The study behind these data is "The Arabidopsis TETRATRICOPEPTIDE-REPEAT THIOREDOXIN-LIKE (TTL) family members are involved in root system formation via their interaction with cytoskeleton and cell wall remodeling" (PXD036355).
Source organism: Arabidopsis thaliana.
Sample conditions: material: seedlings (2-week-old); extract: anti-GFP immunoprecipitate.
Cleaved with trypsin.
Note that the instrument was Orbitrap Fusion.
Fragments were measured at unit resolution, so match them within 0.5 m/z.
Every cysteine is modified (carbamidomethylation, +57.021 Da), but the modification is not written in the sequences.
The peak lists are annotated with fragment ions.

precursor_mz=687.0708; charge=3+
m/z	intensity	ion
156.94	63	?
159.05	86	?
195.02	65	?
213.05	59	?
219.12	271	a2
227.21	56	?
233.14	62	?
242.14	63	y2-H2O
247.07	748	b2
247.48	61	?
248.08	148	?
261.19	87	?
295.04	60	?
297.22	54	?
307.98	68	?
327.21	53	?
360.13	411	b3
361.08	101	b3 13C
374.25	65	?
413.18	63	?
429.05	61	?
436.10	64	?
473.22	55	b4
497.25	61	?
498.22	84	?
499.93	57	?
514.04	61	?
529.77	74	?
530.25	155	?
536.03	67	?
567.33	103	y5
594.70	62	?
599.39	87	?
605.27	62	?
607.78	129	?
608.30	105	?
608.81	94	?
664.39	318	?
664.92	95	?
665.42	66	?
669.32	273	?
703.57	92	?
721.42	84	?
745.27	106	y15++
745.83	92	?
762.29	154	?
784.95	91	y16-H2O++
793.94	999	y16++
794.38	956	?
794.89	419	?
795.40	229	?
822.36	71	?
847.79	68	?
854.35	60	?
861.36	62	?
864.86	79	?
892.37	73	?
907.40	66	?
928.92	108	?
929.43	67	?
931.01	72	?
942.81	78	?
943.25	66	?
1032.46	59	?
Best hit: VFLLPPGASPSLDVVGHLIK, fairly confident, 90%
Modified residues: none | Formula: C98H159N23O25 | Monoisotopic mass: 2058.1877 Da | Explained intensity: 33% | Bonds covered: 5 of 19 | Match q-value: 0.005 | Neutral mass: 2058.191 Da